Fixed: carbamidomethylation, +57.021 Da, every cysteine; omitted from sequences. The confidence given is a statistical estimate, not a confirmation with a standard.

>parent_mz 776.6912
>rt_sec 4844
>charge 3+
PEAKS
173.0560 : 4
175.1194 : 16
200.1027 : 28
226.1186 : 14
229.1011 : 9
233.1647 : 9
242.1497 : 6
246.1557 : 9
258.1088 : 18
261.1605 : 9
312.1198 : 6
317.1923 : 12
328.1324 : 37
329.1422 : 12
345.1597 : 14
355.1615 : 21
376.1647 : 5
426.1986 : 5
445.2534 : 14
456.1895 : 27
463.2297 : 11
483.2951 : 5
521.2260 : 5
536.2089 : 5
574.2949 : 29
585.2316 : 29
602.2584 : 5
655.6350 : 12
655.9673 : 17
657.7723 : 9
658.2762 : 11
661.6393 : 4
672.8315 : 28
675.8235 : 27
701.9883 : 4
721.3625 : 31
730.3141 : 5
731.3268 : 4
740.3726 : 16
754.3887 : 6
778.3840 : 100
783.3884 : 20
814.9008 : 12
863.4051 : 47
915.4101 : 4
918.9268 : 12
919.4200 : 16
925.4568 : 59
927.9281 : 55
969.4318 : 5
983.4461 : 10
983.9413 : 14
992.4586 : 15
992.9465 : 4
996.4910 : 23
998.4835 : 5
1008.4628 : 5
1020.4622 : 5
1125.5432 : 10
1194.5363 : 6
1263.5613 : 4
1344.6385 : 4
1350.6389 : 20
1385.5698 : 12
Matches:
1) CLAQECSKPQEAFGFEQAAR isolated at M+1 (90%)
Mods: only the fixed ones
Theoretical neutral mass: 2326.0471 Da
Bond coverage: 15 of 19
Protein match: Lysine-specific demethylase 5B (KDM5B, Q9UGL1)
Species: Homo sapiens
Neutral mass: 2327.052 Da (M+1 peak)
Order taken from the database: C1-A3, S7-K8, P9-Q10
Fragment annotation:
* 778.3840 = y_7
* 925.4568 = y_8
* 927.9281 = y_16++
* 863.4051 = y_15++
* 721.3625 = y_6
* 574.2949 = y_5
* 585.2316 = b_5-NH3
* 200.1027 = AQ internal
* 675.8235 = y_12++
* 456.1895 = b_4-NH3
* 996.4910 = y_9
* 355.1615 = PQE internal
* 1350.6389 = y_12
* 783.3884 = y_14++
* 258.1088 = QE internal
* 919.4200 = y_16-NH3++
* 175.1194 = y_1
* 445.2534 = y_4
* 226.1186 = PQ internal
* 983.9413 = y_17-NH3++ M+1
* 345.1597 = b_3
* 317.1923 = y_3
* 918.9268 = y_16-H2O++
* 1385.5698 = b_12-NH3
* 658.2762 = b_11-NH3++ M+1
* 463.2297 = y_8++
* 983.4461 = y_17-NH3++
* 1125.5432 = y_10
* 246.1557 = y_2
* 657.7723 = b_11-NH3++
* 602.2584 = b_5
* 426.1986 = PQEA internal
* 376.1647 = CSK internal
* 661.6393 = y_17+++

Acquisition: The sample was sourced from Homo sapiens. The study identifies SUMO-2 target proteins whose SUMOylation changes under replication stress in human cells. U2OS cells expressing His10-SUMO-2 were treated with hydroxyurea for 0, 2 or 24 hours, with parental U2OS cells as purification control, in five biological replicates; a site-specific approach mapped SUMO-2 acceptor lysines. Experimental condition: strain: U2OS; treatment: hydroxyurea; time: 24 h; extract: His10-SUMO-2 conjugate purification (denaturing). For digestion, trypsin was used. The spectra were recorded with HCD fragmentation.